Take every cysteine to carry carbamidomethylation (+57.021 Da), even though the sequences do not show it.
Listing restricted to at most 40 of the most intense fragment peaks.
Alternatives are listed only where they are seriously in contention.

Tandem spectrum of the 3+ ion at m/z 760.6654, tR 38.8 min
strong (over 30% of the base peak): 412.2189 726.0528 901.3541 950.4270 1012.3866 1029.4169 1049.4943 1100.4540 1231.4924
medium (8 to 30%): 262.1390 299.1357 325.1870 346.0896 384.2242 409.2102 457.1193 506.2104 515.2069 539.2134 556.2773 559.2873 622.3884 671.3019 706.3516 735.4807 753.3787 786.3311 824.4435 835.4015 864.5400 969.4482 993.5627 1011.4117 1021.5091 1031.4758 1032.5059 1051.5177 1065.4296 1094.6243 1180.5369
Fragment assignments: 262.1390: y2 +DK, 409.2102: y3 +F, 556.2773: y4 +F, 671.3019: y5 +D, 786.3311: y6 +D, 901.3541: y7 +D, 1029.4169: y8 +Q, 515.2069: y8(2+), 1100.4540: y9 +A, 1231.4924: y10 +M, 299.1357: b3 +SPN, 412.2189: b4 +I, 559.2873: b5 +F, 706.3516: b6 +F, 835.4015: b7 +E, 950.4270: b8 +D, 1049.4943: b9 +V, 1180.5369: b10 +M, 1011.4117: y8-H2O, 1012.3866: y8-NH3, 506.2104: y8-H2O(2+), 1031.4758: b9-H2O, 384.2242: a4, 325.1870: int(PNI), 346.0896: int(DDD), 539.2134: int(FFED)
Best hit: SPNIFFEDVMAQDDDFFDK (firm, 99%)
Molecular formula: C103H142N22O35S; Precursor error: +0.7 ppm; Share of listed intensity explained: 81%; Bond coverage: 15 of 18; Source protein: Aldehyde dehydrogenase family protein (MXAN_5040, Q1D2C8); Position in protein: 267-285; Taxon: Myxococcus xanthus

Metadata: Organism of origin: Myxococcus xanthus. Sample conditions: material: cells; treatment: biotin 100 µM and cephalexin 35 µg/ml; time: 4 h; medium: 1% CTT liquid medium; extract: streptavidin enrichment of biotinylated proteins, on-bead tryptic digest. For digestion, trypsin was used. Instrument: Orbitrap Exploris 480 (fragmentation by HCD).